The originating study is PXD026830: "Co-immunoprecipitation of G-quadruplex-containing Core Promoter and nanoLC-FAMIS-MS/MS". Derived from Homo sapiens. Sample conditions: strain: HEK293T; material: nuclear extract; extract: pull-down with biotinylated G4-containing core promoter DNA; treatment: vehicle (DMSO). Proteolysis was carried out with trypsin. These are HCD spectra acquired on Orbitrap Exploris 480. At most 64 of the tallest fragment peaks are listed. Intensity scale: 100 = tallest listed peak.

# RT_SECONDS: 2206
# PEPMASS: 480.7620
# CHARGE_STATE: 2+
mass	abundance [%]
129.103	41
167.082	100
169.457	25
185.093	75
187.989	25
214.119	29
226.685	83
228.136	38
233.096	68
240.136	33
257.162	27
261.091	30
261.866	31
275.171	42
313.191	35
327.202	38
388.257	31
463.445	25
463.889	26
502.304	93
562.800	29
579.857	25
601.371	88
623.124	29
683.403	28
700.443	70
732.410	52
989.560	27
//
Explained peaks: 275.17 = y2 +QK | 388.26 = y3 +L | 502.30 = y4 +N | 601.37 = y5 +V | 700.44 = y6 +V | 261.09 = b2 +EM | 129.10 = y1-H2O | 257.16 = y2-H2O | 683.40 = y6-NH3 | 233.10 = a2 | 313.19 = internal-VVN | 327.20 = internal-VNL
Peptide matches:
* EMVVNLQK (prob. 0.99)
Modified residues: none
Chemical formula: C41H73N11O13S
Theoretical neutral mass: 959.5110 Da
Share of listed intensity explained: 48%
Backbone bonds with an ion: 5 of 7
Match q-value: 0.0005
Observed mass: 959.509 Da
Residues the ladder does not order: E1-M2, Q7-K8